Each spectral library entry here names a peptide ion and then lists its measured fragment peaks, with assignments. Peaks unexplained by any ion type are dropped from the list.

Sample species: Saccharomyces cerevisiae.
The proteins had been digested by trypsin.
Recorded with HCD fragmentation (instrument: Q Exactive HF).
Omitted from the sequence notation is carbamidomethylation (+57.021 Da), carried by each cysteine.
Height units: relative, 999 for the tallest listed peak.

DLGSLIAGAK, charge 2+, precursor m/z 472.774
129.102  68 [y1-H2O]
130.086  17 [y1-NH3]
147.113  51 [y1]
199.181  42 [int. LI-CO]
201.123  999 [a2]
218.150  17 [y2]
227.175  41 [int. LI]
229.118  276 [b2]
258.146  39 [a3]
275.172  93 [y3]
286.140  28 [b3]
329.183  17 [y4-NH3]
346.209  143 [y4]
355.163  18 [b4-H2O]
459.293  94 [y5]
572.377  76 [y6]
659.409  75 [y7]
716.424  873 [y8]
Estimated probability: 0.99

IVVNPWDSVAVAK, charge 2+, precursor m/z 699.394
129.102  274 [y1-H2O]
130.086  78 [y1-NH3]
147.113  164 [y1]
159.091  159 [Imm-W]
185.165  801 [a2]
186.124  103 [int. VN-CO]
201.124  119 [y2-NH3]
213.160  938 [b2]
214.118  165 [int. VN]
218.150  143 [y2]
312.229  137 [b3]
388.254  136 [y4]
399.167  225 [int. PWD]
486.762  659 [y9^2+]
574.357  155 [y6]
584.311  296 [y11-H2O^2+]
656.303  141 [int. PWDSVA]
689.384  299 [y7]
875.462  220 [y8]
972.516  999 [y9]
1086.561  334 [y10]
1185.625  327 [y11]
Estimated probability: 0.99

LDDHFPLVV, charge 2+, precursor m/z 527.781
110.072  91 [Imm-H]
118.087  375 [y1]
120.081  999 [Imm-F]
183.149  56 [int. PL-CO]
201.123  75 [a2]
211.144  71 [int. PL]
217.155  197 [y2]
229.118  50 [b2]
253.094  37 [int. DH]
363.166  71 [b6^2+]
368.118  54 [int. DDH]
400.159  79 [int. DHF]
453.209  117 [a4]
481.204  224 [b4]
515.189  150 [int. DDHF]
600.277  318 [a5]
610.267  67 [b5-H2O]
628.273  807 [b5]
725.326  380 [b6]
810.417  199 [a7]
838.409  682 [b7]
909.484  46 [a8]
937.479  87 [b8]
Estimated probability: 0.99

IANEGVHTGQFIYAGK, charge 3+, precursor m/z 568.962
110.072  452 [Imm-H]
120.081  231 [Imm-F]
129.102  999 [y1-H2O]
130.087  254 [y1-NH3]
136.076  732 [Imm-Y]
147.113  786 [y1]
157.134  758 [a2]
167.118  160 [b2-H2O]
185.129  509 [b2]
186.124  167 [y2-H2O]
204.134  655 [y2]
275.172  454 [y3]
301.114  195 [int. NEG]
438.236  570 [y4]
551.328  773 [y5]
552.285  255 [y10-H2O^2+]
561.292  235 [y10^2+]
698.390  142 [y6]
760.876  143 [y14^2+]
787.387  148 [y15-H2O^2+]
796.388  211 [y15^2+]
883.475  323 [y8]
984.507  300 [y9]
1121.579  290 [y10]
1154.558  219 [b11]
Estimated probability: 0.99

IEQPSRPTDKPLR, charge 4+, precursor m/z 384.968
112.087  29 [Imm-R-NH3]
175.119  194 [y1]
193.132  78 [y3^2+]
215.139  121 [a2]
226.118  55 [int. QP]
240.098  159 [int. EQ-H2O]
243.134  55 [b2]
258.109  43 [int. EQ]
288.201  56 [y2]
341.195  50 [int. PSR]
389.560  143 [y10^3+]
491.798  30 [y8^2+]
513.352  291 [y4]
535.311  148 [y9^2+]
574.829  80 [y10-H2O^2+]
575.326  137 [y10-NH3^2+]
583.836  999 [y10^2+]
628.378  34 [y5]
639.355  45 [y11-NH3^2+]
654.321  274 [int. PSRPTD]
826.480  105 [y7]
964.562  20 [y8-H2O]
1052.583  24 [y9-NH3]
Estimated probability: 0.99

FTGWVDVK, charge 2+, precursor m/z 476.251
120.081  999 [Imm-F]
129.102  289 [y1-H2O]
130.086  89 [y1-NH3]
147.113  208 [y1]
159.092  207 [Imm-W]
216.115  36 [int. GW-CO]
221.128  298 [a2]
228.171  38 [y2-H2O]
229.155  296 [y2-NH3]
231.112  45 [b2-H2O]
244.109  181 [int. GW]
246.182  250 [y2]
249.123  66 [b2]
288.133  61 [b3-H2O]
343.180  45 [int. GWV]
345.156  87 [int. TGW]
361.208  137 [y3]
401.180  41 [int. WVD]
458.202  123 [int. GWVD]
460.279  107 [y4]
646.360  71 [y5]
703.378  277 [y6]
804.426  178 [y7]
Estimated probability: 0.99